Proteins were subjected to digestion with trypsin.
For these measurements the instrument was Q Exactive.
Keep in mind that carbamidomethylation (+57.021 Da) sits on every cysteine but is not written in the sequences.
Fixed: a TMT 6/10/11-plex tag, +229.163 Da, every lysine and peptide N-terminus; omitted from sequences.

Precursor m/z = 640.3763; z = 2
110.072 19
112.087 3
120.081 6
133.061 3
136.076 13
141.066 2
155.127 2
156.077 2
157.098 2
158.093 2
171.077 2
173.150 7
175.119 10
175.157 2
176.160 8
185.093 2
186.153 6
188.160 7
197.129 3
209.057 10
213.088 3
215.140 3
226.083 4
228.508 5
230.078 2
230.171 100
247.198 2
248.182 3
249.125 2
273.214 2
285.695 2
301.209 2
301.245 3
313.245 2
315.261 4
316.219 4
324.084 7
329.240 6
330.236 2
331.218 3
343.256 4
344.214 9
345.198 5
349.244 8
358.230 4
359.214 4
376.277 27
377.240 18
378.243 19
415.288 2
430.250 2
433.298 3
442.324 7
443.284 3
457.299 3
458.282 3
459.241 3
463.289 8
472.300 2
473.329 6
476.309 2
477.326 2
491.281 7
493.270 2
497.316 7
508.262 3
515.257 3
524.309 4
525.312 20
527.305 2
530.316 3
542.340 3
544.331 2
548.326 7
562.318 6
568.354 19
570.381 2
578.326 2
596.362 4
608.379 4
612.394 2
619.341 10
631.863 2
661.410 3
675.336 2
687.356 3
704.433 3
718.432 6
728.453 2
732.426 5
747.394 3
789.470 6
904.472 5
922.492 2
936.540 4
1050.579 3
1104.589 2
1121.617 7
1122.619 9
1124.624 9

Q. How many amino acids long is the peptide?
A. Its length is 8 residues.

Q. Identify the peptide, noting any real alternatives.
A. NFAGIGDK (confidence 99%)

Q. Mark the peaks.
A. 376.277 y1 +K, 548.326 y3 +GD, 661.410 y4 +I, 718.432 y5 +G, 789.470 y6 +A, 936.540 y7 +F, 344.214 b1 +N, 491.281 b2 +F, 562.318 b3 +A, 619.341 b4 +G, 732.426 b5 +I, 904.472 b7 +GD, 530.316 y3-H2O, 316.219 a1, 463.289 a2, 704.433 a5, 631.863 prec-NH3²⁺, 120.081 F immonium, 230.171 intact tag